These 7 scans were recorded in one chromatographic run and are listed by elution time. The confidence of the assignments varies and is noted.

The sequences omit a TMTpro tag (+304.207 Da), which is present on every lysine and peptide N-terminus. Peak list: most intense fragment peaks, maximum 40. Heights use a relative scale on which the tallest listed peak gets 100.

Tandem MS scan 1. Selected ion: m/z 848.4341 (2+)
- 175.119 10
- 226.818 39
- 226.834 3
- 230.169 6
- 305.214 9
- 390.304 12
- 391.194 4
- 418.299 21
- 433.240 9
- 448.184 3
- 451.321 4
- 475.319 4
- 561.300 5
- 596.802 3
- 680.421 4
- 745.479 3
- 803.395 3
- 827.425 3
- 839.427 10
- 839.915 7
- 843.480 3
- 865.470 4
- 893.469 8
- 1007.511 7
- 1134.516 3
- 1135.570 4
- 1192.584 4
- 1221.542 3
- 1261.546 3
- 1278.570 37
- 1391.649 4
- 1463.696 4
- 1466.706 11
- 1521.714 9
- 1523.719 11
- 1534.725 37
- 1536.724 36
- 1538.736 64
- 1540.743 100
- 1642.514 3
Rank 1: IGSD[Dehydrated]AYNQGLSER (leaning, 75%); alternatively IGS[Dehydrated]DAYNQGLSER (doubtful, 10%)
Fragment assignments, taking the likeliest candidate:
1278.570,y12
418.299,b1
390.304,a1
175.119,y1
839.427,parent-18(2+)
305.214,cleaved tag
893.469,b6
839.915,parent-17(2+)
1007.511,b7
561.300,y5
475.319,b2
1192.584,b9
865.470,a6
391.194,y3
1135.570,b8
1261.546,y12-17
1221.542,y11
803.395,y7
1134.516,y10

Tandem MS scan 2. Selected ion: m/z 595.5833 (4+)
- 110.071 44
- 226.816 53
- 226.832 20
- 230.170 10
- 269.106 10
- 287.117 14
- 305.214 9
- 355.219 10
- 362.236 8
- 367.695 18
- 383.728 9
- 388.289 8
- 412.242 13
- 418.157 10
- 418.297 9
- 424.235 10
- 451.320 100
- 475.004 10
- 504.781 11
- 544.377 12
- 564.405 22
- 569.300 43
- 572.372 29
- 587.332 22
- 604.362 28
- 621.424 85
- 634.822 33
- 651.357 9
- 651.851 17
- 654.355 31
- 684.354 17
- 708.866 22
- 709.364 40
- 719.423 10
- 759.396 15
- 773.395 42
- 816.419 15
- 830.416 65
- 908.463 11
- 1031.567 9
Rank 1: LADLRGQN[Deamidated]EDQNVGIK (leaning, 65%); alternatively LADLRGQ[Deamidated]NEDQNVGIK (doubtful, 30%)
Fragment assignments, taking the likeliest candidate:
451.320,y1
621.424,y3
830.416,b12(2+)
773.395,b11(2+)
709.364,b10(2+)
604.362,b3
564.405,y2
587.332,b8(2+)
651.851,b9(2+)
908.463,b14(2+)
418.297,b1
305.214,cleaved tag

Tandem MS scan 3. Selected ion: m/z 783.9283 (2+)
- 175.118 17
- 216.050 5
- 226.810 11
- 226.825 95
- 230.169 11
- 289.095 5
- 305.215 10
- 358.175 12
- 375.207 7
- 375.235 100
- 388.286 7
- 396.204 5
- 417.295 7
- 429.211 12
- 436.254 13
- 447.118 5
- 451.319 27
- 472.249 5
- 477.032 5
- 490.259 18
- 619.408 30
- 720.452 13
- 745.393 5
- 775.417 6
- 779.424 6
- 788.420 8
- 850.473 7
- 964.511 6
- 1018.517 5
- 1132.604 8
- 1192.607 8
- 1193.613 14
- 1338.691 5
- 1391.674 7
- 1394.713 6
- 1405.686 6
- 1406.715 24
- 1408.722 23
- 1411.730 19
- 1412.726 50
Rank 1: MLTEANLN[Deamidated]SLR (confident, 99%)
Fragment assignments:
375.235,y3
490.259,y4
175.118,y1
436.254,b1
305.215,cleaved tag
788.420,y7
1192.607,b8
850.473,b5
775.417,parent-17(2+)
964.511,b6
779.424,b4
1018.517,y9
472.249,y4-18

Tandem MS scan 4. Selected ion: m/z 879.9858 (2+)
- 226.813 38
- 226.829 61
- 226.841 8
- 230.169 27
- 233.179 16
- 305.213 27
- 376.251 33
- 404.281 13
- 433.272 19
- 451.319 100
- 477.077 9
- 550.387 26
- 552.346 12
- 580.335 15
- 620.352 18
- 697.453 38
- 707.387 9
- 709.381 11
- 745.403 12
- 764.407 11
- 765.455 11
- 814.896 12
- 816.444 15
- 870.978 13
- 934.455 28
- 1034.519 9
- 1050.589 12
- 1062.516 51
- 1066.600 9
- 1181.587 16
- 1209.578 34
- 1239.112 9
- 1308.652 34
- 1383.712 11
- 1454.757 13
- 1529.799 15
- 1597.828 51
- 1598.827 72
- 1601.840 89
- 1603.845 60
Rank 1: AGFEN[Ammonia-loss]GAQFVK (leaning, 70%)
Fragment assignments:
451.319,y1
1062.516,b8
697.453,y3
1209.578,b9
1308.652,b10
376.251,b1
934.455,b7
305.213,cleaved tag
550.387,y2
433.272,b2
1181.587,a9
580.335,b3
870.978,parent-18(2+)
1050.589,y7
552.346,a3
1383.712,y10
709.381,b4
1034.519,a8

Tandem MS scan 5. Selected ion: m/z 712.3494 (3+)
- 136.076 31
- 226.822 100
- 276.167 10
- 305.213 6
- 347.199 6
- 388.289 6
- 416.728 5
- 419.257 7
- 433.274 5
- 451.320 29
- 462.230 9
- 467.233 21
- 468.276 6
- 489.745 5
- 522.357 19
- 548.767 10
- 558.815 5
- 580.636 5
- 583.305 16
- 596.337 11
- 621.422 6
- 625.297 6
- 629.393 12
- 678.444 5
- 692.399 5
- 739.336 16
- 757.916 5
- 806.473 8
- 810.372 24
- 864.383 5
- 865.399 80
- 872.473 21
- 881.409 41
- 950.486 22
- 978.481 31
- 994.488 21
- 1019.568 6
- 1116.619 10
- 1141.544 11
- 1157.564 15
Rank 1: YDAN[Ammonia-loss]NIYLAANYGETR (doubtful, 35%); alternatively YDANN[Ammonia-loss]IYLAANYGETR (doubtful, 35%)
Fragment assignments, taking the likeliest candidate:
865.399,b5
881.409,y8
136.076,immonium Y
978.481,b6
810.372,y7
950.486,a6
994.488,y9
583.305,b2
739.336,y6
1157.564,y10
1141.544,b7
276.167,y2
462.230,y4
625.297,y5
305.213,cleaved tag
468.276,b1
864.383,y8-17

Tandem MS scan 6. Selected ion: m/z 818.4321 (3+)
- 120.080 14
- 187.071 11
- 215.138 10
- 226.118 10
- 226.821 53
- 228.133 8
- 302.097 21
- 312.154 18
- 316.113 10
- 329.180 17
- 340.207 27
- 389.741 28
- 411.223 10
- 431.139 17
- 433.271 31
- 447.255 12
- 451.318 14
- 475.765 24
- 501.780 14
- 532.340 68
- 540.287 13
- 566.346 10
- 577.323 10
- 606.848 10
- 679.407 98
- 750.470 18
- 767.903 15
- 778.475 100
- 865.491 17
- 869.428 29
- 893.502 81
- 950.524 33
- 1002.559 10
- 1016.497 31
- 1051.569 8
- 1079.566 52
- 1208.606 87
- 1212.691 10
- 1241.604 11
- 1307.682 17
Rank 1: TGNYEFPQPLHDALDK (fairly confident, 90%)
Fragment assignments:
1016.497,b6
869.428,b5
750.470,y4
865.491,y5
451.318,y1
501.780,y6(2+)
120.080,immonium F
1241.604,b8
606.848,y8(2+)
1002.559,y6
577.323,b3
1212.691,y8
566.346,y2

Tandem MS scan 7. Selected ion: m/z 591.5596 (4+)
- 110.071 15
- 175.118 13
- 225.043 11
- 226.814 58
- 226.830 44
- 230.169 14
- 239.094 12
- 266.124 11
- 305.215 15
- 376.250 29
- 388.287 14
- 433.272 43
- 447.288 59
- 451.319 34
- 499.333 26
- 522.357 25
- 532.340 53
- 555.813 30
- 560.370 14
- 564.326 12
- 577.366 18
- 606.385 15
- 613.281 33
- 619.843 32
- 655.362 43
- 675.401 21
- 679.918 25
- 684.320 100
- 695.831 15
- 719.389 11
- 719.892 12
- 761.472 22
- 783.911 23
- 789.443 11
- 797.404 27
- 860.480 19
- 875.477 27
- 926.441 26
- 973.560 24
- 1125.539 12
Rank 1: AAIDNAIHQAQELAN[Ammonia-loss]GFHR (leaning, 70%)
Fragment assignments:
684.320,y6
447.288,b2
655.362,b10(2+)
613.281,y5
619.843,b9(2+)
555.813,b8(2+)
376.250,b1
797.404,y7
926.441,y8
973.560,b7
783.911,b12(2+)
675.401,b4
860.480,b6
695.831,y12(2+)
110.071,immonium H
305.215,cleaved tag
560.370,b3
175.118,y1
1125.539,y10
719.892,b11(2+)+i
266.124,HQ internal
719.389,b11(2+)
789.443,b5

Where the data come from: Peptides were produced with trypsin as the protease. Note that the instrument was Orbitrap Fusion Lumos.